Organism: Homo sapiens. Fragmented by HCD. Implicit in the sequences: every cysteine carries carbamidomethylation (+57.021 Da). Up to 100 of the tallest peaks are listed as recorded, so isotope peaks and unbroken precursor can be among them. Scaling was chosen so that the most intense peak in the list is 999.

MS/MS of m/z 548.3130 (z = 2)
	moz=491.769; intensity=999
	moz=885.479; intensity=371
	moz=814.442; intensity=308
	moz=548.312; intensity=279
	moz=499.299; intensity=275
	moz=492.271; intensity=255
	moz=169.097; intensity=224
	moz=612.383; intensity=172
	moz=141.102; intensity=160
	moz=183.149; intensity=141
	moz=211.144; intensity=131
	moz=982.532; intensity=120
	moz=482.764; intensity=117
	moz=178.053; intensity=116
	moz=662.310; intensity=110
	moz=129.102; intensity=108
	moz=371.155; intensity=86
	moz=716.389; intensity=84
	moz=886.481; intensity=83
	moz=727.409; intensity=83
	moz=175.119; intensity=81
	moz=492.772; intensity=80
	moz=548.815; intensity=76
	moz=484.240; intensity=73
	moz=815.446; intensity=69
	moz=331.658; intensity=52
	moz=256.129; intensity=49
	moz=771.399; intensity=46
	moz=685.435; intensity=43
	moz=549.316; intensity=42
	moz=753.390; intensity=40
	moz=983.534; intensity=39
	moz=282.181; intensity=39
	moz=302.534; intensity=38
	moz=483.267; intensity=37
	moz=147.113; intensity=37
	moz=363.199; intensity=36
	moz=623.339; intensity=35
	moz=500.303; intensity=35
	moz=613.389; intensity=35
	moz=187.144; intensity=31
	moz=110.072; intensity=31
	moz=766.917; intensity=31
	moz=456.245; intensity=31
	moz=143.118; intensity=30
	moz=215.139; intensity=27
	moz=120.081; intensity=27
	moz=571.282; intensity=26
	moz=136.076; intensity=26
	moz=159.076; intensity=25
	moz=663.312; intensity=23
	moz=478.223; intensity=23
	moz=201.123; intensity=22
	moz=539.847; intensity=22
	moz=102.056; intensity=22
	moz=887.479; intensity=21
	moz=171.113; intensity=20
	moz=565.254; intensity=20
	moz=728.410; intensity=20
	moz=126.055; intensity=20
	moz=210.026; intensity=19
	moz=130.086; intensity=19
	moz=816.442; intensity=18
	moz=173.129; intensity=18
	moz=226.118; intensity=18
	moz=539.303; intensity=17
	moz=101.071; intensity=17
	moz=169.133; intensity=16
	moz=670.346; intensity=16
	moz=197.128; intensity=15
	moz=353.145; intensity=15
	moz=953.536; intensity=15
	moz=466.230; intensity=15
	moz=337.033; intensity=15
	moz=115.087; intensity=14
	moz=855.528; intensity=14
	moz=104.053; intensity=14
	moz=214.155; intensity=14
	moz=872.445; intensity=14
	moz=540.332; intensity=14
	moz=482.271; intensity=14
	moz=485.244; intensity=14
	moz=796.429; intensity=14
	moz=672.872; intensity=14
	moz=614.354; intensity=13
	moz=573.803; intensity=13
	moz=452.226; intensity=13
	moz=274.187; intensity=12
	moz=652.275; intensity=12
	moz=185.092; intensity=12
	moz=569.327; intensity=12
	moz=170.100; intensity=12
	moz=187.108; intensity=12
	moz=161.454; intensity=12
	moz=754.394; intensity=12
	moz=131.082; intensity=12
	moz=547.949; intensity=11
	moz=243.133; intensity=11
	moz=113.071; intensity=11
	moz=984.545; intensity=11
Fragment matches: y1 at 175.119 | y2 at 274.187 | y4 at 499.299 | y5 at 612.383 | y6 at 727.409 | y7 at 814.442 | y8 at 885.479 | y9 at 982.532 | y9^2+ at 491.769 | b2 at 211.144 | b3 at 282.181 | b5 at 484.240 | y4-17 at 482.271 | y7-18 at 796.429 | y9-18^2+ at 482.764 | b5-18 at 466.230 | a2 at 183.149 | a5 at 456.245 | prec-18^2+ at 539.303 | prec^2+ at 548.312 | int AS-28 at 131.082 | int PA-28 at 141.102 | int AS at 159.076 | int PA at 169.097 | int PQ at 226.118 | int PAS at 256.129 | int PASD at 371.155 | imm Q at 101.071 | int PA M+1 at 170.100 | y9-18^2+ M+1 at 483.267 | b5 M+1 at 485.244 | y9^2+ M+1 at 492.271 | y9^2+ M+2 at 492.772 | y4 M+1 at 500.303 | prec^2+ M+1 at 548.815 | prec^2+ M+2 at 549.316 | y5 M+1 at 613.389 | y6 M+1 at 728.410 | y7 M+1 at 815.446 | y8 M+1 at 886.481 | y8 M+2 at 887.479 | y9 M+1 at 983.534 | y9 M+2 at 984.545
ID: IPASDLPQVR
Certainty: 99%
Calculated mass: 1094.6084 Da
Explained intensity: 75%
Cleavages seen: 8 of 9
Protein: Unconventional myosin-Id (MYO1D, O94832)
Location: 792-801
Neutral mass: 1094.611 Da
Order not shown by the fragments: P7-Q8